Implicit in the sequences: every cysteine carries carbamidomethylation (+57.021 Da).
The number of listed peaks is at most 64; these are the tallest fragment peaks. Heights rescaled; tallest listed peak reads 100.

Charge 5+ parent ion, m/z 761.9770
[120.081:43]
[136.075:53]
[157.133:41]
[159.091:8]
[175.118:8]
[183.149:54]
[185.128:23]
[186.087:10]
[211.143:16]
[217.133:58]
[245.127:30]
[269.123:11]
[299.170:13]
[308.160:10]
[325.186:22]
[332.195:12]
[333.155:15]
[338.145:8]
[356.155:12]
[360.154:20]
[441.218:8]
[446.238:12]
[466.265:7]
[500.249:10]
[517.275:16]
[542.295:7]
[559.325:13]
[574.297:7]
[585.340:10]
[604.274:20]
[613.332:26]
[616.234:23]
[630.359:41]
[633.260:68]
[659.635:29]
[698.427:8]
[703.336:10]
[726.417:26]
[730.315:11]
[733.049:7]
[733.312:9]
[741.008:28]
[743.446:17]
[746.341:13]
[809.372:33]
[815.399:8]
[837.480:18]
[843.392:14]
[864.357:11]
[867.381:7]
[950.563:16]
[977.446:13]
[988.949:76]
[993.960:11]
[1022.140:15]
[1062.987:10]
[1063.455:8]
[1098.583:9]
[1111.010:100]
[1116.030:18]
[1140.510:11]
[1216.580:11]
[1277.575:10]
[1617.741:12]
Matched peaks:
- 175.12: y1+
- 441.22: y3+
- 864.36: y6+
- 977.45: y7+
- 1140.51: y8+
- 1277.58: y9+
- 703.34: y10++
- 1617.74: y12+
- 809.37: y12++
- 988.95: y15++
- 659.64: y15+++
- 1111.01: y17++
- 741.01: y17+++
- 185.13: b2+
- 332.20: b3+
- 517.28: b5+
- 630.36: b6+
- 743.45: b7+
- 1098.58: b11+
- 500.25: b5-NH3+
- 613.33: b6-NH3+
- 726.42: b7-NH3+
- 157.13: a2+
- 183.15: internal LP-CO
- 186.09: internal AN
- 211.14: internal LP
- 217.13: internal PF-CO
- 245.13: internal PF
- 269.12: internal PGN
- 299.17: internal ANL
- 325.19: internal NPI
- 333.16: internal FAN
- 356.16: internal PGNS
- 360.15: internal PFD
- 446.24: internal IFAN
- 604.27: internal PFPFD
- 633.26: internal PGNSYN
- 120.08: F immonium
- 136.08: Y immonium
Interpretation: AIFANLLPGNSYNPIPFPFDPDKHYLMYEHER, secure, 98%
Chemical formula: C179H253N43O48S; Monoisotopic mass: 3804.8399 Da; Species: Homo sapiens; Neutral mass: 3804.849 Da

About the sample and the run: Species sampled: Homo sapiens. The sample: extract: whole proteome; method: triplex SILAC (light/medium/heavy), basic reversed-phase fractionation, Q Exactive; silac mix: light lenalidomide 1 uM, medium lenalidomide 10 uM, heavy DMSO; fraction: 10. The proteins had been digested by trypsin. Fragmentation method: HCD.